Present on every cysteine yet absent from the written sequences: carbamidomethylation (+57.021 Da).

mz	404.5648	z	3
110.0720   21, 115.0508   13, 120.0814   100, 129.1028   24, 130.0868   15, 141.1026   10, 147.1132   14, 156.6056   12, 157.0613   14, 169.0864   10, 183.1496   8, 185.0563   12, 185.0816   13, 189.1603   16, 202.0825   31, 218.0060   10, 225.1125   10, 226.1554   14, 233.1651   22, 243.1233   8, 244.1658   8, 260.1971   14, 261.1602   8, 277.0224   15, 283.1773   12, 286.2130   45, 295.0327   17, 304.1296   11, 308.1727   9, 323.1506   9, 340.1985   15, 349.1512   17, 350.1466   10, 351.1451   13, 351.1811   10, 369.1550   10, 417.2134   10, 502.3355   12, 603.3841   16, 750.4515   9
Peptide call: SNFLFTK[+114.0429]LK (firm, 99%)
Mods: a diglycine remnant of ubiquitin on K7; Elemental formula: C57H90N14O15; Theoretical neutral mass: 1210.6710 Da; Precursor error: +1.3 ppm; Intensity explained: 41%; Backbone bonds with an ion: 7 of 8; Organism: Homo sapiens; Observed mass: 1210.673 Da
Annotation:
147.1132: y_1
260.1971: y_2
502.3355: y_3
603.3841: y_4
750.4515: y_5
202.0825: b_2
349.1512: b_3
129.1028: y_1-18
130.0868: y_1-17
185.0563: b_2-17
120.0814: Imm-F

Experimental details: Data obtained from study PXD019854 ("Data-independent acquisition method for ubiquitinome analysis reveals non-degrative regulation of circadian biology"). The sample is from Homo sapiens. Recorded for this sample: strain: U2OS; material: cells; treatment: MG132 (proteasome inhibitor); dose: 10 µM; time: 4 h; medium: DMEM with 10% fetal bovine serum; extract: diGly (K-ε-GG) antibody enrichment; fraction: pool P1. Protein digestion was performed with trypsin. Fragmentation: HCD; instrument: Q Exactive.